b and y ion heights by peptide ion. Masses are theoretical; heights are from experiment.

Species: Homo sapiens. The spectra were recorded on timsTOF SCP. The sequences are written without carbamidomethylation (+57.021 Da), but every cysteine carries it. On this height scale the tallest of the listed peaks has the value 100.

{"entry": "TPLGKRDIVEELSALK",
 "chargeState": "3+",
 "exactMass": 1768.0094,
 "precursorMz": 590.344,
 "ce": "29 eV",
 "Mz": [199.108, 260.197, 312.192, 331.234, 384.722, 418.266, 441.264, 490.798, 497.308, 531.350, 555.319, 619.841, 636.862, 660.393, 676.383, 700.909, 719.899, 729.420, 755.417, 768.436, 785.962, 789.435, 811.959, 834.488, 888.504, 1001.588],
 "ab": [100, 79, 53, 41, 74, 34, 52, 86, 12, 35, 56, 61, 54, 92, 20, 42, 18, 79, 59, 66, 67, 58, 73, 71, 59, 39],
 "assignment": ["b2", "y2", "b3", "y3", "b7 2+", "y4", "b8 2+", "b9 2+", "b5", "y5", "b10 2+", "b11 2+", "y11 2+", "y6", "b12 2+", "y12 2+", "b13 2+", "y13 2+", "b14 2+", "b7", "y14 2+", "y7", "b15 2+", "y15 2+", "y8", "y9"]}

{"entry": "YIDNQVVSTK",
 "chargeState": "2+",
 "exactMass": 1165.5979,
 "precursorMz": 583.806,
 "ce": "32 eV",
 "Mz": [248.160, 277.155, 335.193, 392.182, 434.261, 506.225, 533.329, 661.388, 733.352, 775.431, 832.420, 890.458, 1003.542],
 "ab": [10, 45, 64, 72, 73, 40, 97, 63, 32, 55, 62, 100, 23],
 "assignment": ["y2", "b2", "y3", "b3", "y4", "b4", "y5", "y6", "b6", "y7", "b7", "y8", "y9"]}

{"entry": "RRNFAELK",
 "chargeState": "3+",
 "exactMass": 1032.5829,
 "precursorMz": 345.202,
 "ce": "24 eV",
 "Mz": [214.130, 260.197, 287.664, 323.183, 387.704, 389.239, 427.252, 439.248, 444.246, 460.277, 574.321, 607.345, 645.358, 774.401],
 "ab": [4, 19, 37, 36, 100, 29, 13, 42, 43, 17, 18, 16, 29, 22],
 "assignment": ["b3 2+", "y2", "b4 2+", "b5 2+", "b6 2+", "y3", "b3", "y7 2+", "b7 2+", "y4", "b4", "y5", "b5", "b6"]}

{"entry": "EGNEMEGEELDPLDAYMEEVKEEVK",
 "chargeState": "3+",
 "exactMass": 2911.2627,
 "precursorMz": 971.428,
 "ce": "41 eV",
 "Mz": [301.114, 316.684, 430.157, 561.197, 632.361, 690.240, 731.430, 840.413, 897.927, 1112.022, 1120.555],
 "ab": [53, 8, 100, 74, 87, 54, 76, 73, 63, 96, 58],
 "assignment": ["b3", "y5 2+", "b4", "b5", "y5", "b6", "y6", "y14 2+", "y15 2+", "y19 2+", "y9"]}

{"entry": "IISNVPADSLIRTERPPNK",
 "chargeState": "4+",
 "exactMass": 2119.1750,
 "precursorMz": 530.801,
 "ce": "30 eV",
 "Mz": [227.175, 314.207, 358.208, 455.261, 527.319, 555.823, 611.362, 612.365, 655.881, 713.394, 740.405, 748.913, 797.439, 810.436, 833.468, 841.453, 846.973, 903.995, 947.511],
 "ab": [19, 25, 14, 21, 10, 14, 23, 16, 51, 31, 14, 33, 100, 19, 17, 14, 46, 12, 51],
 "assignment": ["b2", "b3", "y3", "y4", "b5", "y9 2+", "y5", "y10 2+", "y11 2+", "y12 2+", "y6", "y13 2+", "y14 2+", "b8", "b15 2+", "y7", "y15 2+", "y16 2+", "y17 2+"]}

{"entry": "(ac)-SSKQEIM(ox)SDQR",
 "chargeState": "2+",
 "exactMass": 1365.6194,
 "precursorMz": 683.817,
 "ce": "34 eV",
 "Mz": [303.178, 345.177, 473.235, 505.237, 602.278, 652.272, 715.362, 765.356, 894.399, 1022.457, 1064.456],
 "ab": [100, 32, 57, 44, 24, 18, 43, 13, 39, 20, 24],
 "assignment": ["y2", "b3", "b4", "y4", "b5", "y5", "b6", "y6", "y7", "y8", "b9"]}

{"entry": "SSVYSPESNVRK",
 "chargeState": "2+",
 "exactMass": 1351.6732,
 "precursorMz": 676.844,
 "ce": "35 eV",
 "Mz": [274.140, 516.325, 524.235, 603.357, 732.400, 829.453, 837.362, 916.485, 951.405, 1050.474, 1079.548],
 "ab": [62, 75, 84, 39, 72, 82, 59, 60, 39, 63, 100],
 "assignment": ["b3", "y4", "b5", "y5", "y6", "y7", "b8", "y8", "b9", "b10", "y9"]}

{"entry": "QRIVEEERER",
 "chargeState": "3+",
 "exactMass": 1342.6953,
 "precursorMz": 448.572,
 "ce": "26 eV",
 "Mz": [285.167, 295.156, 304.162, 359.678, 398.251, 424.199, 473.733, 497.319, 520.778, 530.275, 585.299, 589.305, 626.362, 718.348, 755.405],
 "ab": [52, 100, 21, 60, 92, 83, 38, 38, 11, 65, 46, 25, 42, 28, 41],
 "assignment": ["b2", "y4 2+", "y2", "y5 2+", "b3", "y6 2+", "y7 2+", "b4", "b8 2+", "y8 2+", "b9 2+", "y4", "b5", "y5", "b6"]}

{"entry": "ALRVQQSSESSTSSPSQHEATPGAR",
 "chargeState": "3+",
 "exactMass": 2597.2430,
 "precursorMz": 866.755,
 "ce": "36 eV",
 "Mz": [572.315, 575.784, 696.415, 701.358, 864.893, 870.479, 1049.493, 1086.554],
 "ab": [39, 73, 47, 62, 15, 34, 42, 100],
 "assignment": ["y6", "y11 2+", "b6", "y7", "y17 2+", "b8", "b20 2+", "b10"]}

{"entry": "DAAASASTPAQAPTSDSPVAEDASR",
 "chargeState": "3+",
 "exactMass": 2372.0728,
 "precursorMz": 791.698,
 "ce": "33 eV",
 "Mz": [258.108, 329.146, 333.188, 416.178, 422.712, 448.215, 466.228, 487.215, 574.247, 577.258, 648.295, 666.307, 675.294, 701.826, 747.363, 772.347, 843.384, 844.416, 849.900, 900.424, 931.448, 943.940, 971.443, 979.458, 1022.975, 1042.480, 1046.475, 1058.493, 1133.507, 1331.607],
 "ab": [61, 63, 23, 52, 63, 100, 82, 74, 42, 80, 60, 80, 49, 52, 28, 19, 22, 51, 96, 32, 57, 62, 19, 60, 53, 32, 22, 34, 17, 29],
 "assignment": ["b3", "b4", "y3", "b5", "y8 2+", "y4", "y9 2+", "b6", "b7", "y5", "y6", "y13 2+", "b8", "y14 2+", "y7", "b9", "b10", "y8", "y17 2+", "y18 2+", "y9", "y19 2+", "b11", "y20 2+", "y21 2+", "b12", "y10", "y22 2+", "y11", "y13"]}

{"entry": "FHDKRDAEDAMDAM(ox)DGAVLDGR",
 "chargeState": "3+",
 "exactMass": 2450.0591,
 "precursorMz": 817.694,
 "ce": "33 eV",
 "Mz": [347.167, 460.251, 475.224, 557.749, 559.320, 593.268, 630.357, 669.295, 687.378, 716.302, 751.820, 799.385, 802.405, 882.851, 946.881, 949.441, 1020.478, 1052.957, 1083.973, 1110.470, 1114.491, 1185.528],
 "ab": [64, 91, 100, 85, 65, 86, 100, 36, 35, 81, 47, 72, 42, 41, 100, 33, 7, 41, 50, 60, 47, 64],
 "assignment": ["y3", "y4", "y9 2+", "b9 2+", "y5", "b10 2+", "y6", "y13 2+", "y7", "b12 2+", "b13 2+", "b6", "y8", "b15 2+", "b17 2+", "y9", "y10", "b19 2+", "y20 2+", "b20 2+", "b9", "b10"]}

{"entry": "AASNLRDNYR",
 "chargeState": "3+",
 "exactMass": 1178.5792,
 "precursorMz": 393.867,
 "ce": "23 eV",
 "Mz": [338.182, 418.722, 452.225, 475.744, 519.260, 554.778, 567.252],
 "ab": [18, 18, 19, 15, 100, 41, 14],
 "assignment": ["y2", "y6 2+", "y3", "y7 2+", "y8 2+", "y9 2+", "y4"]}

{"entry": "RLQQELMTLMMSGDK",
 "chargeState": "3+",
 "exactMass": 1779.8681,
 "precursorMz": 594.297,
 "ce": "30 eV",
 "Mz": [319.161, 328.180, 384.722, 398.251, 406.193, 441.707, 450.242, 500.766, 507.227, 526.310, 537.234, 557.308, 655.352, 668.274, 768.436, 781.358, 882.406, 899.477, 1000.524, 1013.446, 1113.609, 1126.531],
 "ab": [34, 57, 58, 40, 46, 30, 44, 22, 42, 37, 41, 25, 59, 100, 22, 22, 37, 40, 19, 34, 27, 19],
 "assignment": ["y3", "b5 2+", "b6 2+", "b3", "y4", "y8 2+", "b7 2+", "b8 2+", "y9 2+", "b4", "y5", "b9 2+", "b5", "y6", "b6", "y7", "y8", "b7", "b8", "y9", "b9", "y10"]}